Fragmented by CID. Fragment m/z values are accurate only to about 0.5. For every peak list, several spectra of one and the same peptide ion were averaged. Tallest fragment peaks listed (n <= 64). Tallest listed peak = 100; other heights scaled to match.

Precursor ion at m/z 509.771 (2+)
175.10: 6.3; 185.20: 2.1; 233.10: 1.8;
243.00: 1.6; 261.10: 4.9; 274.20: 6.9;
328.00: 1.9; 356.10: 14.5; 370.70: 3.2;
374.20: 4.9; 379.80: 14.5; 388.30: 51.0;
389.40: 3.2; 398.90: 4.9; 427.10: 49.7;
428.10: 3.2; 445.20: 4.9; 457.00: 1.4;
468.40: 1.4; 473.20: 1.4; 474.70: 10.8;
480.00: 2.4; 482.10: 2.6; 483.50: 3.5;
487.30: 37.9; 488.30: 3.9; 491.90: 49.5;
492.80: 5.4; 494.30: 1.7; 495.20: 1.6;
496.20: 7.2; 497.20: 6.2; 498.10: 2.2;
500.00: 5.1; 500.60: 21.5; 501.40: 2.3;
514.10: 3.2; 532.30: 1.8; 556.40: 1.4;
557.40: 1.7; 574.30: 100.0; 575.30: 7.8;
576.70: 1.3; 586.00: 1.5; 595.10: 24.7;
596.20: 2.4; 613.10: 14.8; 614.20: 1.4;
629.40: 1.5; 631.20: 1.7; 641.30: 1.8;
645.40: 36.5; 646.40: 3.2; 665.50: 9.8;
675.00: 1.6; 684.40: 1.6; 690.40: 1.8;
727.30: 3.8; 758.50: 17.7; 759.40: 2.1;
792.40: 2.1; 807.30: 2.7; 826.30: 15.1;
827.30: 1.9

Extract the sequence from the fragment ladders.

Taking the precursor at m/z 509.771 with its charge of 2+, we get a neutral mass of 1017.527 Da.

Take water plus a proton (19.018) as the start and read the y series from the C-terminus:
y1 175.10: +156.08 = R
y2 274.20: +99.10 = V
y3 388.30: +114.10 = N
y4 487.30: +99.00 = V
y5 574.30: +87.00 = S
y6 645.40: +71.10 = A
y7 758.50: +113.10 = L/I
Delta mass, final y ion to intact peptide (MH+): 260.03 = perhaps E + M, or F + L/I, or L/I + M(+15.99), or P + Y (order unknown)

The b series goes from the N-terminus, and its starting value is a proton (1.007):
b2 261.10: +260.09 = perhaps E + M, or F + L/I, or L/I + M(+15.99), or P + Y (order unknown)
b3 374.20: +113.10 = L/I
b4 445.20: +71.00 = A
b5 532.30: +87.10 = S

These steps get as far as [gap 260.09]LASVNVR, leaving the gaps open. Mass does not tell L from I, so L stands for either.

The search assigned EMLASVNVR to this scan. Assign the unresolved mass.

260.09 Da is EM, whose residues add up to 260.083.
Peptide mass: 1017.528 Da (calculated).

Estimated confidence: 0.99
Labelled peaks: y1 175.10; y2 274.20; y3 388.30; y4 487.30; y5 574.30; y6 645.40; y7 758.50; y7²⁺ 379.80; b2 261.10; b3 374.20; b4 445.20; b5 532.30; b3-H2O 356.10; b7-H2O 727.30; b8-H2O 826.30; precursor-H2O²⁺ 500.60; y3 13C 389.40; y4 13C 488.30; y5 13C 575.30; y6 13C 646.40; y7 13C 759.40; b8-H2O 13C 827.30